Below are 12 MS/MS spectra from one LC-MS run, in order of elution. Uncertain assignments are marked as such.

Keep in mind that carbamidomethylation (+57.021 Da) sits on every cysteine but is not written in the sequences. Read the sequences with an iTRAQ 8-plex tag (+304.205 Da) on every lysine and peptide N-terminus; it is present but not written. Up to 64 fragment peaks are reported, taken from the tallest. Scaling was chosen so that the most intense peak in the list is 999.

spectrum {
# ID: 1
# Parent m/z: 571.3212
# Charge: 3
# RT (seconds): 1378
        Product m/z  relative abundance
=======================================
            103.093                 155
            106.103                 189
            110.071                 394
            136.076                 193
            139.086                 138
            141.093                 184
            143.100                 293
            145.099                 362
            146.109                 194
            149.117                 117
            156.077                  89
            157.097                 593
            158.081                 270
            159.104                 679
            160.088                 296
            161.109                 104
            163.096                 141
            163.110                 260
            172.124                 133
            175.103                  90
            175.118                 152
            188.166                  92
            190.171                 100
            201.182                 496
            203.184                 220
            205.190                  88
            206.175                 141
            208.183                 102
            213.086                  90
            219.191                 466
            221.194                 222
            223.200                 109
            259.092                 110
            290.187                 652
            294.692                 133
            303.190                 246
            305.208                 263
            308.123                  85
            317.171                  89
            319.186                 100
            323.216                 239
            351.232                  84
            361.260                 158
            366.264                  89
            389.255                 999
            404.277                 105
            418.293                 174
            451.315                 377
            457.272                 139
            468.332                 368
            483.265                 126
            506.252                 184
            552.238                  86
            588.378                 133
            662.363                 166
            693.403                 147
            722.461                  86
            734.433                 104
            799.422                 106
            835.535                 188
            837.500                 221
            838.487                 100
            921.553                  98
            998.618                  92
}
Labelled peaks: 451.315 [y1], 588.378 [y2], 294.692 [y2²⁺], 351.232 [y3²⁺], 457.272 [y5²⁺], 404.277 [b1], 662.363 [b3], 799.422 [b4], 506.252 [b6²⁺], 110.071 [Imm-H], 305.208 [tag ion]
Peptide: VEEHPDIHK (highly likely)

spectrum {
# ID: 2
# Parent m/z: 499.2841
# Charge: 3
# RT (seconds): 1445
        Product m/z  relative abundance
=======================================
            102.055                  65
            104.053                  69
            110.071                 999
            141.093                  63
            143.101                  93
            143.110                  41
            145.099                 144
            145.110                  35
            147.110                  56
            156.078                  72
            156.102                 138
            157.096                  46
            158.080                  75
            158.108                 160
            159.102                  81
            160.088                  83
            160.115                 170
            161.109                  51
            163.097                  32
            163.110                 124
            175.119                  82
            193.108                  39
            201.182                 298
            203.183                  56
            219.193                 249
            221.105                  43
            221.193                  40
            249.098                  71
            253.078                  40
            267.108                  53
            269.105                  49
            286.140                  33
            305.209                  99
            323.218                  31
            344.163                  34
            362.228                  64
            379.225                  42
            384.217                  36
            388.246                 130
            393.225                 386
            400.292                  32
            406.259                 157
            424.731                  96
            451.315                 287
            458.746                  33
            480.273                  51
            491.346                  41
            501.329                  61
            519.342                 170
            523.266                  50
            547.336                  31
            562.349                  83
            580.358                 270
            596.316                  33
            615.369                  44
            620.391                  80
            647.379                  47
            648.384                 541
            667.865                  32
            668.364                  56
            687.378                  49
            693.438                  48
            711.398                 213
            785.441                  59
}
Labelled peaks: 451.315 [y1], 580.358 [y2], 711.398 [y3], 424.731 [y4²⁺], 406.259 [b1], 519.342 [b2], 648.384 [b3], 785.441 [b4], 393.225 [b4²⁺], 458.746 [b5²⁺], 523.266 [b6²⁺], 562.349 [y2-H2O], 501.329 [b2-H2O], 384.217 [b4-H2O²⁺], 491.346 [a2], 620.391 [a3], 249.098 [internal-EH-H2O], 267.108 [internal-EH], 269.105 [internal-HM], 102.055 [Imm-E], 104.053 [Imm-M], 110.071 [Imm-H], 305.209 [tag ion]
Peptide: TIEHMEK (almost certain)

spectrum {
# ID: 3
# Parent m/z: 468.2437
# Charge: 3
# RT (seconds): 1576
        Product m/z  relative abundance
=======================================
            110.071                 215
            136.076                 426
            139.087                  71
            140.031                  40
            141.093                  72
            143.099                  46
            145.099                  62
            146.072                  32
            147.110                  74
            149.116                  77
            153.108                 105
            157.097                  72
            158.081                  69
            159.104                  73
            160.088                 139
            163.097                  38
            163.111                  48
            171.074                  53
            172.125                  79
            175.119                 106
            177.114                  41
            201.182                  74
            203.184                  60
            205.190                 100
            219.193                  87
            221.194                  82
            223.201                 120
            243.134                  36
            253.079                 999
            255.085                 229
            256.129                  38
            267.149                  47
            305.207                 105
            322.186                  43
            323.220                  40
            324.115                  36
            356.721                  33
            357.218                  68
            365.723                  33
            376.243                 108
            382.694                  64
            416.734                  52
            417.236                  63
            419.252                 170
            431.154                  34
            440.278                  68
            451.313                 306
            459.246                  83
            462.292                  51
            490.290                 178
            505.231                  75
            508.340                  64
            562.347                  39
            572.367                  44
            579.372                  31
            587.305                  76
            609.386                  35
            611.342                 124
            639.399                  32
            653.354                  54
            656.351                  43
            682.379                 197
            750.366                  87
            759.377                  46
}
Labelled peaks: 175.119 [y1], 322.186 [y2], 459.246 [y3], 587.305 [y4], 750.366 [y5], 419.252 [b1], 490.290 [b2], 653.354 [b3], 462.292 [a2], 110.071 [Imm-H], 136.076 [Imm-Y]
Peptide: NAYYQHFR (almost certain)

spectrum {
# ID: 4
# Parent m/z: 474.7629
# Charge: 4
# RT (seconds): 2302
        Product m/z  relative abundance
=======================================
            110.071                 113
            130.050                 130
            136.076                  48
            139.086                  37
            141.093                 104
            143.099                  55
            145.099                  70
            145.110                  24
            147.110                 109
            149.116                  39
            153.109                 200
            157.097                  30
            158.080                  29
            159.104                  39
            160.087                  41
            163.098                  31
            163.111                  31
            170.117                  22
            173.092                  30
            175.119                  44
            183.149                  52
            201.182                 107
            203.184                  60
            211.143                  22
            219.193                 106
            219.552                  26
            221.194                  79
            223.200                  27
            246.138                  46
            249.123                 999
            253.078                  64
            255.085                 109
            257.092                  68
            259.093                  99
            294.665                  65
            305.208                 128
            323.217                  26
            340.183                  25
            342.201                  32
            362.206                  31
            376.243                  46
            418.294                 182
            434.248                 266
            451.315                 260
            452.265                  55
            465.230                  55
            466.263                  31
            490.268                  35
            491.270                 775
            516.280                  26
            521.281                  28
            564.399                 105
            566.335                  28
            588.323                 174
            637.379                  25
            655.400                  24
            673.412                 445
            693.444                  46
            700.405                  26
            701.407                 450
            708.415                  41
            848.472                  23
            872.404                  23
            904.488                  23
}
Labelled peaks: 451.315 [y1], 637.379 [y3], 708.415 [y4], 418.294 [b1], 904.488 [b5], 521.281 [b6²⁺], 110.071 [Imm-H], 305.208 [tag ion]
Peptide: LLDEEHFAADK (highly likely)

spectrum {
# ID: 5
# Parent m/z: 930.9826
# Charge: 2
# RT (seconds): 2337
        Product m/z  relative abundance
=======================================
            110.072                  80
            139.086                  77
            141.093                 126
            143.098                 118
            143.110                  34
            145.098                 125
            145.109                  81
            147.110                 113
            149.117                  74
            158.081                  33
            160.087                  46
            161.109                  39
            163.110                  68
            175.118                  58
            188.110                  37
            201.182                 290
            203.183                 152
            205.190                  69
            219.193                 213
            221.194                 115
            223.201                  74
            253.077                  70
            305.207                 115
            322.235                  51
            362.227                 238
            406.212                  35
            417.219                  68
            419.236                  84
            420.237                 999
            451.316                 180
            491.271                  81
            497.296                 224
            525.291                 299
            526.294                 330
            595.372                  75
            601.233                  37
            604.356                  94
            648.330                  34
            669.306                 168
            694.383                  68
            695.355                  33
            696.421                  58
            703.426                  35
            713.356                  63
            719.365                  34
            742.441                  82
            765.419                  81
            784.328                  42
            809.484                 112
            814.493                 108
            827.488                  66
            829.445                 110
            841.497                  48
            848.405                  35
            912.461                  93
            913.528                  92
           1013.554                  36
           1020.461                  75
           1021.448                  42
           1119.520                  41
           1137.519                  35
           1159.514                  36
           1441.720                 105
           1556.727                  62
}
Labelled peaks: 451.316 [y1], 595.372 [y3], 742.441 [y4], 841.497 [y5], 1013.554 [y7], 1441.720 [y11], 420.237 [b1], 648.330 [b3], 719.365 [b4], 848.405 [b5], 1020.461 [b7], 1119.520 [b8]
Peptide: DPMAEGDVFGSK (almost certain)

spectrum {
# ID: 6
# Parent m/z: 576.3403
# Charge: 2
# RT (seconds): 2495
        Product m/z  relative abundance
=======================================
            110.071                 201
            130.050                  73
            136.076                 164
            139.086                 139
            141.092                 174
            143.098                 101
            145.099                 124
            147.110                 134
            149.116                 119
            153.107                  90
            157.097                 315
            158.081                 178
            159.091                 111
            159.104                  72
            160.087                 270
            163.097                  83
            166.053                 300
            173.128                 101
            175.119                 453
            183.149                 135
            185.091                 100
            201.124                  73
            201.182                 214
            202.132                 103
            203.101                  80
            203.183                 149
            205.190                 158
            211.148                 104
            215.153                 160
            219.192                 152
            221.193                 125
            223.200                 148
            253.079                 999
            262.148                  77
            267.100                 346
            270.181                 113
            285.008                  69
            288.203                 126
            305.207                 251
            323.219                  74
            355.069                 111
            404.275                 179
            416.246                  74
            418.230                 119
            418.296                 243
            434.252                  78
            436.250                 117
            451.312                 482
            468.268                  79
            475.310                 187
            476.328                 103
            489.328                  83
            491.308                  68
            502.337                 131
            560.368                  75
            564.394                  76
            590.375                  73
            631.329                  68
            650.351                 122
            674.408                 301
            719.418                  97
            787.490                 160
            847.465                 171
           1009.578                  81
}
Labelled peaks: 175.119 [y1], 502.337 [y4], 436.250 [b1], 650.351 [b3]
Peptide: MVDIITR (more likely than not)

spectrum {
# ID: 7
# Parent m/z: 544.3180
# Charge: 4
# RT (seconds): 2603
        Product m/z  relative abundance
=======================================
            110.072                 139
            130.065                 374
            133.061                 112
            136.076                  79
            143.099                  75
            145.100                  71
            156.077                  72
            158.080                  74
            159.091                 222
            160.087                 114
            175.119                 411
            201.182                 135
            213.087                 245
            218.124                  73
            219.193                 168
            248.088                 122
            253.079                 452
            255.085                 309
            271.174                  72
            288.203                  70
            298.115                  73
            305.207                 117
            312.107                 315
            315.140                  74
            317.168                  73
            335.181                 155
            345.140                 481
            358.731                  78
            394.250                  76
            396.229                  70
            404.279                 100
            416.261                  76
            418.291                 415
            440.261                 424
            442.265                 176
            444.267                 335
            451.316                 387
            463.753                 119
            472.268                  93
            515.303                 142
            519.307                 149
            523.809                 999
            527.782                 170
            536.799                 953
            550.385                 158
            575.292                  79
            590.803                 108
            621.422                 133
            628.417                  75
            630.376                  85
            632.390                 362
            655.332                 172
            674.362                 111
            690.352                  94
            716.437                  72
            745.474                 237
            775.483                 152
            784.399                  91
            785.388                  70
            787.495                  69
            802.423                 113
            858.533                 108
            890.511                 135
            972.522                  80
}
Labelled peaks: 451.316 [y1], 550.385 [y2], 621.422 [y3], 442.265 [b1], 271.174 [b2²⁺], 463.753 [b6²⁺], 527.782 [b7²⁺], 655.332 [b9-H2O²⁺], 110.072 [Imm-H], 159.091 [Imm-W]
Peptide: HVAAQDQWSLLAVK (highly likely)

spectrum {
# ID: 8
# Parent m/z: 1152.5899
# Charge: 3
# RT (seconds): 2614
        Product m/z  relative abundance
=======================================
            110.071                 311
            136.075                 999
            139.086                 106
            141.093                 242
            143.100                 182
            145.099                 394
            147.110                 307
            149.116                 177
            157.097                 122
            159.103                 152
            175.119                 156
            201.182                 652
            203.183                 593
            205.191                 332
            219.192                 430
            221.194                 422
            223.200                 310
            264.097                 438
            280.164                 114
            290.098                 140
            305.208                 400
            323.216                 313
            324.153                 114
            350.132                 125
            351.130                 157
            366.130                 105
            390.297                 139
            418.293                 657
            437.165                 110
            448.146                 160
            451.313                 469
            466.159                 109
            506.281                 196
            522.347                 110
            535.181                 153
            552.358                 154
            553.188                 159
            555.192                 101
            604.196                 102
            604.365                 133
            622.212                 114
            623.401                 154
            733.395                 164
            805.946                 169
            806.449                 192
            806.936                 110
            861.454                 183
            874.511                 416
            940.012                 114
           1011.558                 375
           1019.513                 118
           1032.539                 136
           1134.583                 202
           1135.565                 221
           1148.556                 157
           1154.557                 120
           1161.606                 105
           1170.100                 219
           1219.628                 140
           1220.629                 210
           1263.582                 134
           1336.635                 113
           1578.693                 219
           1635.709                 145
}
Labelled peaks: 451.313 [y1], 522.347 [y2], 623.401 [y3], 874.511 [y6], 1011.558 [y7], 506.281 [y7²⁺], 418.293 [b1], 604.365 [b3], 733.395 [b4], 861.454 [b5], 1019.513 [b7], 1148.556 [b8], 1263.582 [b9], 1578.693 [b12], 1635.709 [b13], 390.297 [a1], 324.153 [internal-PPE], 110.071 [Imm-H], 305.208 [tag ion]
Peptide: IGEEQSAEDAEDGPPELLFIHGGHTAK (almost certain)

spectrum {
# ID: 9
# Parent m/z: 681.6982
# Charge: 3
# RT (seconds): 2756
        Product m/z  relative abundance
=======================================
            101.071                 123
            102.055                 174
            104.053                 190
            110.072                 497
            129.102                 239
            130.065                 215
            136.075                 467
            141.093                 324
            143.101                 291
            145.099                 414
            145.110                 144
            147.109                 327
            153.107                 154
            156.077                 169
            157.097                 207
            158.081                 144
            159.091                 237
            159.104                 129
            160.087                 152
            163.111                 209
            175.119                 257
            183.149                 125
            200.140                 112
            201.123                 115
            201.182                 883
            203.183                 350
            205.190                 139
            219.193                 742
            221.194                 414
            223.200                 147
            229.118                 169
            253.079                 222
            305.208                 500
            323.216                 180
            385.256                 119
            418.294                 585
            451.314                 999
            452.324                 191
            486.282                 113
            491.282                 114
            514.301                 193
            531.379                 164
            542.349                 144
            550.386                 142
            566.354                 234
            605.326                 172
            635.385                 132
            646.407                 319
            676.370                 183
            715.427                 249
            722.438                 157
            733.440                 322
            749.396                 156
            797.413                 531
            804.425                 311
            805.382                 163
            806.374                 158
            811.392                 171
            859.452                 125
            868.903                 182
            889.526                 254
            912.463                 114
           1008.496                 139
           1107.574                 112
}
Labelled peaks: 175.119 [y1], 385.256 [y3], 514.301 [y4], 797.413 [y7], 605.326 [b3], 676.370 [b4], 804.425 [b5], 101.071 [Imm-Q], 102.055 [Imm-E], 159.091 [Imm-W]
Peptide: GGWAQVTEIPADEPLR (highly likely)

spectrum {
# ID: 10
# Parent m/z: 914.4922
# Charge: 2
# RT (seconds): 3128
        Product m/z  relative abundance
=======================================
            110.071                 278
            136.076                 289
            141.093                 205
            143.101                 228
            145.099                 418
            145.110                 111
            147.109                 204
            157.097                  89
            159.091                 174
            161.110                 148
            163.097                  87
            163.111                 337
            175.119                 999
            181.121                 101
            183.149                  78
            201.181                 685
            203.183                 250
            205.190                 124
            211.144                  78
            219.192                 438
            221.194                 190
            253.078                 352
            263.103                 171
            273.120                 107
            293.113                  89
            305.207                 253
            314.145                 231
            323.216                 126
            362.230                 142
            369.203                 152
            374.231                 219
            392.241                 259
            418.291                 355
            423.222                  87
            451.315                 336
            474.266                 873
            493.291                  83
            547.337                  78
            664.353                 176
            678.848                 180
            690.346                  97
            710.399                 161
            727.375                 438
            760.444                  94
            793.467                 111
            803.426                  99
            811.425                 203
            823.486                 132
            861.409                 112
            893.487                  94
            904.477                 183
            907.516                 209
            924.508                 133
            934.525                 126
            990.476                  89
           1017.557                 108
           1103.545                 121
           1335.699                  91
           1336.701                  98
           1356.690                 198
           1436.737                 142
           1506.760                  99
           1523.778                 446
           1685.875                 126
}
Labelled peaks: 175.119 [y1], 474.266 [y4], 690.346 [y6], 803.426 [y7], 904.477 [y8], 1017.557 [y9], 1335.699 [y12], 1436.737 [y13], 392.241 [b1], 493.291 [b2], 664.353 [b4], 811.425 [b5], 924.508 [b6], 273.120 [y2-NH3], 1336.701 [b10-H2O]
Peptide: STGNFLTLTDALDR (almost certain)

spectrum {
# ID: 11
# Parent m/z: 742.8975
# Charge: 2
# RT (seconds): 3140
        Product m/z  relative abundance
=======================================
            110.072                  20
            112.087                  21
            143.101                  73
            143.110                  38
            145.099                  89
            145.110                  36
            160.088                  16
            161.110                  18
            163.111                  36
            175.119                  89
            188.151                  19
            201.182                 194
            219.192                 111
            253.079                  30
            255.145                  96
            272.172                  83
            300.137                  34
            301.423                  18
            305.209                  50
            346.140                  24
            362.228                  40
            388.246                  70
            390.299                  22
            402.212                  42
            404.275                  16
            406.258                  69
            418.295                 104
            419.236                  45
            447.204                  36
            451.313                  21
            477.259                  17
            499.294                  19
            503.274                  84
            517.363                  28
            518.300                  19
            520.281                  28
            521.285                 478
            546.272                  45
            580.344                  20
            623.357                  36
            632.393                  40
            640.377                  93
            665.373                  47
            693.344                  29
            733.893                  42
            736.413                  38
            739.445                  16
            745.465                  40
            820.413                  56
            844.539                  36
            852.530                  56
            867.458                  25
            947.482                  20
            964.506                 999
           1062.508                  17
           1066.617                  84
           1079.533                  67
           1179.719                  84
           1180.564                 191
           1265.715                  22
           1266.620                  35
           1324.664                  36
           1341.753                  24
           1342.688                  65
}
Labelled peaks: 175.119 [y1], 272.172 [y2], 419.236 [y3], 518.300 [y4], 665.373 [y5], 736.413 [y6], 867.458 [y7], 964.506 [y8], 1079.533 [y9], 406.258 [b1], 521.285 [b2], 820.413 [b5], 255.145 [y2-NH3], 402.212 [y3-NH3], 947.482 [y8-NH3], 1062.508 [y9-NH3], 503.274 [b2-H2O], 733.893 [prec-H2O²⁺], 300.137 [internal-PMA], 447.204 [internal-PMAF], 546.272 [internal-PMAFV], 693.344 [internal-PMAFVF], 112.087 [Imm-R-NH3]
Peptide: TDPMAFVFPR (almost certain)

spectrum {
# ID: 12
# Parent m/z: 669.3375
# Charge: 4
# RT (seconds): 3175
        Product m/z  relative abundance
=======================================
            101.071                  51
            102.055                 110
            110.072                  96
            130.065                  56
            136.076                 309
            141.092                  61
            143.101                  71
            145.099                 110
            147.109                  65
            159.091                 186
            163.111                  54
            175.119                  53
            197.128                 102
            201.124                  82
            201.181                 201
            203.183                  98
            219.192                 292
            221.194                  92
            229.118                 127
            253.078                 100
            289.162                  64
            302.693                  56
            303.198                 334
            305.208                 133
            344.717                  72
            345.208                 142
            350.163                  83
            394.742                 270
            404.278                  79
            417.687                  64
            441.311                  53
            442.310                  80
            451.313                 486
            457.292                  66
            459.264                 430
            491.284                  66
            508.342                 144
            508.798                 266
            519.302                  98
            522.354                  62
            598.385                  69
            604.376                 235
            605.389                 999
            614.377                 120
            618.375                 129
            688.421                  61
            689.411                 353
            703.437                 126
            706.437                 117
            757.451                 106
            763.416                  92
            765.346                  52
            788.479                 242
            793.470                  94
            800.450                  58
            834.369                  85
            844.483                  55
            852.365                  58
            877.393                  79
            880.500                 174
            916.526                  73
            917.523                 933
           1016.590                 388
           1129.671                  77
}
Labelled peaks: 451.313 [y1], 598.385 [y2], 800.450 [y4], 765.346 [b4], 852.365 [b5], 834.369 [b5-H2O], 101.071 [Imm-Q], 102.055 [Imm-E], 110.072 [Imm-H], 159.091 [Imm-W]
Peptide: CDGQSVWEVMLQHSDFK (highly likely)

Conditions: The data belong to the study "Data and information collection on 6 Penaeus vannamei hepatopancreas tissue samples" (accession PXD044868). The sample comes from Penaeus vannamei. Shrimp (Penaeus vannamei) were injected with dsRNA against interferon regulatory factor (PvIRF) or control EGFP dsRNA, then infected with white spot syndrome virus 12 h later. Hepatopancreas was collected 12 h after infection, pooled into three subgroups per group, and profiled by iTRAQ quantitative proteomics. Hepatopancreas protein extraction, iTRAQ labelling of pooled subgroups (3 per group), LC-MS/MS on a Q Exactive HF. Recorded for this sample: material: hepatopancreas; treatment: white spot syndrome virus infection; time: 12 h post infection. Cleavage enzyme: trypsin. Instrument | Q Exactive HF.